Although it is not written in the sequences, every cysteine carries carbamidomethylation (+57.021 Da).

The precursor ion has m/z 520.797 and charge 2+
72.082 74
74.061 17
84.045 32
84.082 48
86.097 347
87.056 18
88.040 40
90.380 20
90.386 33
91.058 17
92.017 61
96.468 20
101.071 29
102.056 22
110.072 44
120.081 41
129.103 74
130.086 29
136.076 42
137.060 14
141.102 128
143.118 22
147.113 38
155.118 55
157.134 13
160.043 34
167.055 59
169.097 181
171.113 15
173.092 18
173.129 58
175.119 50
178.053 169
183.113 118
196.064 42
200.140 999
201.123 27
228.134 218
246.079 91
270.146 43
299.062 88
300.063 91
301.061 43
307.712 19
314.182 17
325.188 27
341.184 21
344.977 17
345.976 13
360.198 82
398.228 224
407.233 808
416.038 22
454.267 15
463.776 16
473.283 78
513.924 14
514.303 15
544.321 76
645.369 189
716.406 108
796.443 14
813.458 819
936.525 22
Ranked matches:
  NLPATALGQR | very strong, 99%
Share of listed intensity explained: 74%
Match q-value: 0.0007
Protein match: Large ribosomal subunit protein eL33 (WBGene00117715, A0A2A6B7R3)
Location: 106-115
Taxon: Pristionchus pacificus
Observed mass: 1039.579 Da
Peaks accounted for:
200.140,a2
813.458,y8
407.233,y8++
86.097,L/I immonium
398.228,y8-H2O++
228.134,b2
645.369,y6
169.097,int(PA)
141.102,int(PA-CO)
716.406,y7
360.198,y3
473.283,y4
544.321,y5
175.119,y1
270.146,int(PAT)
84.045,Q-NH3 immonium
101.071,Q immonium
325.188,b3
143.118,int(LG-CO)
341.184,int(PATA)
87.056,a1
173.092,int(AT)
314.182,y6-H2O++
74.061,T immonium
463.776,y9++
454.267,int(PATAL)
171.113,int(LG)

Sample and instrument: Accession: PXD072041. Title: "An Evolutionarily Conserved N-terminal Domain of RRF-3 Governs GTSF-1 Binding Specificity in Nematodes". Organisms in this study: Caenorhabditis briggsae and Pristionchus pacificus. Sample details: material: whole animals (gravid adults); genotype: wild type; treatment: IgG control (rabbit IgG); time: adult; extract: immunoprecipitation. Protease used: trypsin. Instrument: Q Exactive Plus; fragmentation: HCD.